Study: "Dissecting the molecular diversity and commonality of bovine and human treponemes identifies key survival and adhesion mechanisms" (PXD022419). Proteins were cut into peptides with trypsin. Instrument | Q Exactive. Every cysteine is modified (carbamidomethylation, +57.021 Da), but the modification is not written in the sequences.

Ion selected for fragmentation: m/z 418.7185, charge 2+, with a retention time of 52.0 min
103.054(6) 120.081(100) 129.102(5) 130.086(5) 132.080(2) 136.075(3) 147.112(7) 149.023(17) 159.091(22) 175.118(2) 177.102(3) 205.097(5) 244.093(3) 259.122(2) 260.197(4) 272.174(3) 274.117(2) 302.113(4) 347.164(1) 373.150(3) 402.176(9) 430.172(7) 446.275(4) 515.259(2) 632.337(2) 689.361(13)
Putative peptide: FGADWIK [0.99]
PTMs: none | Chemical formula: C41H57N9O10 | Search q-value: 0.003 | Measured neutral mass: 835.422 Da | Stretches of unproven order: A3-D4
Labelled peaks:
mz,ion
120.081,Imm-F
159.091,Imm-W
689.361,y6
147.112,y1
430.172,GADW internal
129.102,y1-H2O
205.097,b2
130.086,y1-NH3
260.197,y2
302.113,DW internal
446.275,y3
177.102,a2
244.093,GAD internal
373.150,b4-H2O
274.117,DW-CO internal
632.337,y5